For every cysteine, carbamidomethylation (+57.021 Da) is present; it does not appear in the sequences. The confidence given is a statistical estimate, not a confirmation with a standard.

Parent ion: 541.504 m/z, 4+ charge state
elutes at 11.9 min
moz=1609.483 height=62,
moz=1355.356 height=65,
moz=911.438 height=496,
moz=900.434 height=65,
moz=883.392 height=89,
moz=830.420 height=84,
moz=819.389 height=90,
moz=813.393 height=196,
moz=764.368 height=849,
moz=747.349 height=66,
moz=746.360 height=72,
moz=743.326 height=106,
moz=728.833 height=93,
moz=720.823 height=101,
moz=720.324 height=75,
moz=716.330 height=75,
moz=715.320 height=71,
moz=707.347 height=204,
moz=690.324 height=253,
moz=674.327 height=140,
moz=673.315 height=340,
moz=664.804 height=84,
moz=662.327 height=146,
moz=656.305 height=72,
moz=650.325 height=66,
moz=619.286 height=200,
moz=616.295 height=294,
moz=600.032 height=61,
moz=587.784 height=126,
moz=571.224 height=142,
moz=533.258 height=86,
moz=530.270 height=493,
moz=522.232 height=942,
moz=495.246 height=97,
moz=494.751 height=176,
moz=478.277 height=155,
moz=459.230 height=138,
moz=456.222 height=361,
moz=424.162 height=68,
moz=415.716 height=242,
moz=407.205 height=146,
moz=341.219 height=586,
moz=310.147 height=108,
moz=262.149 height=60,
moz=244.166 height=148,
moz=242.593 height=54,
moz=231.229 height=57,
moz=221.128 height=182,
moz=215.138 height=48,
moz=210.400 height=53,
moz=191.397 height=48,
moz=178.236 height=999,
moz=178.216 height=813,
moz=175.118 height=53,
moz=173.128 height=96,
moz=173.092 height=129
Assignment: RYSDPAQNGDAASPGSGSNRR (prob. 0.99)
Bonds covered: 12 of 20
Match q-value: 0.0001
Neutral mass: 2161.987 Da
Order not fixed by the main ion series: R1-S3, P14-R20
Assignments:
| m/z | ion |
|---|---|
| 175.118 | y1 |
| 310.147 | b5++ |
| 407.205 | b3 |
| 415.716 | y8++ |
| 459.230 | y9++ |
| 494.751 | y10++ |
| 522.232 | b4 |
| 530.270 | y11++ |
| 587.784 | y12++ |
| 616.295 | y13++ |
| 619.286 | b5 |
| 662.327 | a6 |
| 664.804 | y14-NH3++ |
| 673.315 | y14++ |
| 690.324 | b6 |
| 728.833 | y15-NH3++ |
| 813.393 | y8-NH3 |
| 830.420 | y8 |
| 900.434 | y9-NH3 |

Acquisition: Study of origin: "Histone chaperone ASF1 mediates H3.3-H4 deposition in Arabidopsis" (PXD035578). Biological source: Arabidopsis thaliana. The study asks whether the Arabidopsis histone chaperone ASF1 works with the HIRA (H3.3) or CAF-1 (H3.1) deposition pathway. Immunoprecipitation-mass spectrometry of tagged ASF1A and ASF1B from inflorescences identified interacting proteins, alongside genetic, chromatin and transcriptomic analyses of asf1 mutants. Sample details: strain: Col-0; method: IP-MS, 140 min gradient, Orbitrap. Digest: trypsin. Frag. method: HCD.